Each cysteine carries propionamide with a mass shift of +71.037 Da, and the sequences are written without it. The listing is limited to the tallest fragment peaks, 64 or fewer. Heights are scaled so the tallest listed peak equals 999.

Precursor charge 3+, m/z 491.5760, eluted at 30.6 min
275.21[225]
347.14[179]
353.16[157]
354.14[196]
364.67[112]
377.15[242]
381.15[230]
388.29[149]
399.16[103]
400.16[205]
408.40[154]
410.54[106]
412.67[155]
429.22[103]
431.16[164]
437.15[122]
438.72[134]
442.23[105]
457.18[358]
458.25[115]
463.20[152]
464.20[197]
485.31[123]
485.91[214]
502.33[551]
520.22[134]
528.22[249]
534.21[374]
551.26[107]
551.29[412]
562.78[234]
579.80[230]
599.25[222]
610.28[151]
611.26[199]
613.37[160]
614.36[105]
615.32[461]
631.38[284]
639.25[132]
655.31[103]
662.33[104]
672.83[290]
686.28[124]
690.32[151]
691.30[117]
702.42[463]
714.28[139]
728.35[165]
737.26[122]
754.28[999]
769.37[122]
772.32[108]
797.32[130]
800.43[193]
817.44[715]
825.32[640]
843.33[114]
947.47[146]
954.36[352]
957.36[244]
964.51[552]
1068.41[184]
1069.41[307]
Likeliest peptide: QDAGHFDAENIKK, secure, 99%
Mods: none | Monoisotopic mass: 1471.7056 Da | Error: +0.4 ppm | Explained intensity: 61% | Protein: Spectrin alpha chain, non-erythrocytic 1 (SPTAN1, Q13813) | Location: 745-757
Peak identities: 754.28 (b7-NH3), 817.44 (y7), 825.32 (b8-NH3), 964.51 (y8), 502.33 (y4), 702.42 (y6), 615.32 (y11(2+)), 551.29 (y9(2+)), 534.21 (b10-H2O(2+)), 457.18 (int GHFD), 954.36 (b9-NH3), 672.83 (y12(2+)), 631.38 (y5), 377.15 (b7-H2O(2+)), 381.15 (int DAGH), 579.80 (y10(2+)), 275.21 (y2), 400.16 (int HFD), 354.14 (b4-H2O), 1068.41 (b10-NH3), 613.37 (y5-H2O), 412.67 (b8-H2O(2+)), 388.29 (y3), 947.47 (y8-NH3), 639.25 (b6-NH3), 485.31 (y4-NH3), 614.36 (y5-NH3)

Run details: organism=Homo sapiens. The proteins were cleaved with trypsin. The instrument used was timsTOF Pro.